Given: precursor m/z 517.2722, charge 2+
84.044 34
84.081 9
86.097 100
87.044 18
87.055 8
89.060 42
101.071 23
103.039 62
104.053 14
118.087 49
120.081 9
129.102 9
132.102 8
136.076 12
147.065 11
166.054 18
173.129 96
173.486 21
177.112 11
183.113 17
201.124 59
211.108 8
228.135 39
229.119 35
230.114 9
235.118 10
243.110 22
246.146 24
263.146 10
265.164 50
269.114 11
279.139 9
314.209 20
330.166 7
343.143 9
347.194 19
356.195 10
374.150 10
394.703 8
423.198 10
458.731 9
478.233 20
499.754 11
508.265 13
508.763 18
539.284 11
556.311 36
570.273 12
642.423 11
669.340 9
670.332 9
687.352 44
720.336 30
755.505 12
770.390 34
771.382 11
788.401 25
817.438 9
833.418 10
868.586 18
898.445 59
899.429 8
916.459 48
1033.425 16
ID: SLINQMTQV
ID confidence: 99%
Modifications: none
Monoisotopic mass: 1032.5274 Da
Bonds covered: 6 of 8
From protein: Inositol polyphosphate-4-phosphatase type I A (INPP4A, Q96PE3)
Taxon: Homo sapiens
Observed mass: 1032.530 Da
Residues whose order the peaks leave open: S1-L2, N4-Q5
Peak annotations: 118.087 [y1] | 246.146 [y2] | 347.194 [y3] | 478.233 [y4] | 720.336 [y6] | 833.418 [y7] | 201.124 [b2] | 314.209 [b3] | 556.311 [b5] | 687.352 [b6] | 788.401 [b7] | 916.459 [b8] | 228.135 [y2-H2O] | 229.119 [y2-NH3] | 330.166 [y3-NH3] | 183.113 [b2-H2O] | 539.284 [b5-NH3] | 669.340 [b6-H2O] | 770.390 [b7-H2O] | 898.445 [b8-H2O] | 899.429 [b8-NH3] | 173.129 [a2] | 508.265 [p-H2O^2] | 508.763 [p-NH3^2] | 230.114 [int(TQ)] | 243.110 [int(NQ)] | 356.195 [int(INQ)] | 374.150 [int(NQM)] | 84.044 [Q-NH3 immonium] | 86.097 [L/I immonium] | 87.055 [N immonium] | 101.071 [Q immonium] | 104.053 [M immonium]

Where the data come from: Sample source (organism): Homo sapiens. Recorded for this sample: run type: fraction series; strain: SK-N-MC expressing HLA-A*02:01; material: cells; health: Ewing sarcoma; treatment: untreated; extract: HLA class I peptides (bb7.2 immunoprecipitation); fraction: 3. Sample preparation did not include digestion with a protease. The instrument in this experiment was Orbitrap Fusion.